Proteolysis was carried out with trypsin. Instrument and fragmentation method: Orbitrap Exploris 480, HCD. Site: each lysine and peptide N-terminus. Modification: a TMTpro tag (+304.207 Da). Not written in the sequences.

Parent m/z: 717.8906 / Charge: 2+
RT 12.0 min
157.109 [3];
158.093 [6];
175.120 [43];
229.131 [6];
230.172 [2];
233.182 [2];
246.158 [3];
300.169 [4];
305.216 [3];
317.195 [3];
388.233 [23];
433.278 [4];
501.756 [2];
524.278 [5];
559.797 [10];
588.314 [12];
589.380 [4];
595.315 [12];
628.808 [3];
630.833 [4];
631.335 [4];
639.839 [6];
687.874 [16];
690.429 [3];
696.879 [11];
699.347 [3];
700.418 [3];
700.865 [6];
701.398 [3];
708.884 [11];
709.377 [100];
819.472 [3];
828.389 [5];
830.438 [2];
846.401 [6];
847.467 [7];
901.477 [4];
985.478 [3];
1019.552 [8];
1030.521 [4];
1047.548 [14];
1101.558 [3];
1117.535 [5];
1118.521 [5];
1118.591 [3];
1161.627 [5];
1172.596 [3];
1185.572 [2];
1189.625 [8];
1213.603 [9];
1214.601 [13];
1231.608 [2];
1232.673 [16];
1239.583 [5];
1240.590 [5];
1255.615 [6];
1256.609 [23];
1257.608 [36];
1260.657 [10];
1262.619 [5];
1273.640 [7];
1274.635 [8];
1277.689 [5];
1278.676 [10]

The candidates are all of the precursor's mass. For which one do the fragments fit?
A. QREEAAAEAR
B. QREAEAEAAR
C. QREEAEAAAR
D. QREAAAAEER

Answer: C, QREEAEAAAR.

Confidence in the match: near certain, 99%
Peak assignments: y1 = 175.120 | y2 = 246.158 | y3 = 317.195 | y4 = 388.233 | y6 = 588.314 | y8 = 846.401 | y9++ = 501.756 | b1 = 433.278 | b2 = 589.380 | b4 = 847.467 | b6 = 1047.548 | b6++ = 524.278 | b7 = 1118.591 | b7++ = 559.797 | b8 = 1189.625 | b8++ = 595.315 | b9 = 1260.657 | b9++ = 630.833 | y1-H2O = 157.109 | y1-NH3 = 158.093 | y2-NH3 = 229.131 | y3-NH3 = 300.169 | y7-H2O = 699.347 | y8-H2O = 828.389 | y9-NH3 = 985.478 | b3-H2O = 700.418 | b3-NH3 = 701.398 | b4-NH3 = 830.438 | b5-NH3 = 901.477 | b6-NH3 = 1030.521 | b7-NH3 = 1101.558 | b8-NH3 = 1172.596 | a3 = 690.429 | a4 = 819.472 | a6 = 1019.552 | a8 = 1161.627 | a9 = 1232.673 | p-H2O++ = 708.884 | p-NH3++ = 709.377 | tag ion = 305.216 | b9++ isotope = 631.335